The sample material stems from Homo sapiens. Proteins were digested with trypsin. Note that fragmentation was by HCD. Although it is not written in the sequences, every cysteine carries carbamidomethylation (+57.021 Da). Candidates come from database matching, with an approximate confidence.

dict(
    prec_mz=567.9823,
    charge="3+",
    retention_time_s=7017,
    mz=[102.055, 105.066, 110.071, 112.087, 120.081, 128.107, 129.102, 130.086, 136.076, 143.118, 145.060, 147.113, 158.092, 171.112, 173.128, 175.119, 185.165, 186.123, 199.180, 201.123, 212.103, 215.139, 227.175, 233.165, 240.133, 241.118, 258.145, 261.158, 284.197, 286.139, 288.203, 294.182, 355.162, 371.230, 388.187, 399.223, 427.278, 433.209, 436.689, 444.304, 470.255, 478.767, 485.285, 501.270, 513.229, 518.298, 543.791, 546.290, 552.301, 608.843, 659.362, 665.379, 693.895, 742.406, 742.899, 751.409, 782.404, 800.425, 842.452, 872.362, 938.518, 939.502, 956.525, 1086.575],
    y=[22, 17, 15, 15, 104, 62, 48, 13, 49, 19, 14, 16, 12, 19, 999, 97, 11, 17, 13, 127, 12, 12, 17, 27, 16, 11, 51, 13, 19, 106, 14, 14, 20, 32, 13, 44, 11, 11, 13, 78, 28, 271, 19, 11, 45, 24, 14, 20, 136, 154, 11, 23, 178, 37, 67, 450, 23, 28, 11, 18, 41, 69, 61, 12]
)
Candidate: SIN(deam)GILFPGGSVDLRR 98%
Modified residues: deamidation on N3; Precursor error: +2.4 ppm; Cleavages seen: 8 of 15; Precursor neutral mass: 1700.925 Da
Peaks accounted for: imm(R-NH3) at 112.087 | imm(F) at 120.081 | int. GI-CO at 143.118 | int. GS at 145.060 | y1-NH3 at 158.092 | int. GI at 171.112 | a2 at 173.128 | y1 at 175.119 | int. IL-CO at 199.180 | b2 at 201.123 | int. PGG at 212.103 | int. IL at 227.175 | int. LF-CO at 233.165 | int. LF at 261.158 | int. GIL at 284.197 | int. IN(deam)G at 286.139 | b4-H2O at 355.162 | int. IN(deam)GI at 399.223 | y3-NH3 at 427.278 | y3 at 444.304 | y9-NH3^2 at 470.255 | y9^2 at 478.767 | int. PGGSVD at 513.229 | y10-NH3^2 at 543.791 | y10^2 at 552.301 | y11^2 at 608.843 | y12^2 at 665.379 | y13^2 at 693.895 | y14-H2O^2 at 742.406 | y14-NH3^2 at 742.899 | y14^2 at 751.409 | y8-NH3 at 842.452 | y9-H2O at 938.518 | y9 at 956.525 | y10-NH3 at 1086.575